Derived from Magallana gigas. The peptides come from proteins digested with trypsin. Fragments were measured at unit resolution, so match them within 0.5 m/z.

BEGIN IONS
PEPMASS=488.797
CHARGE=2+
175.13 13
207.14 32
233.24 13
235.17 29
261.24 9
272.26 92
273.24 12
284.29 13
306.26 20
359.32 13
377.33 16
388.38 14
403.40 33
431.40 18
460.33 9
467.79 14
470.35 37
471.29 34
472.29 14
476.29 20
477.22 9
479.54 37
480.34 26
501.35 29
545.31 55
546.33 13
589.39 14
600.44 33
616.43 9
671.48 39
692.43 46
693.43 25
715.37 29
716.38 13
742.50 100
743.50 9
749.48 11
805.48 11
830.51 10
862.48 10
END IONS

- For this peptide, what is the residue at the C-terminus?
  It is lysine (K).

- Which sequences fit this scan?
  SFAAVLLQK (99%)

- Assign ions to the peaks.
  {"y7": 742.50, "y6": 671.48, "precursor-H2O 2+": 479.54, "y5": 600.44, "a2": 207.14, "y4": 501.35, "b2": 235.17, "b5": 476.29, "b3": 306.26, "b4": 377.33, "b6": 589.39, "y3": 388.38, "b8": 830.51, "y7 iso1": 743.50}

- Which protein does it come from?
  15-hydroxyprostaglandin dehydrogenase [NAD(+)] (CGI_10015352, K1QLT1), residues 19 to 27; the same sequence is also encoded elsewhere (other genes: 1).

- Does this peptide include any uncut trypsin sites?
  Count: 0.

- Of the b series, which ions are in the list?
  b2, b3, b4, b5, b6 and b8.

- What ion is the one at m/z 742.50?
  Peak m/z 742.50 -> y7: the last 7 residues (AAVLLQK), charge 1+.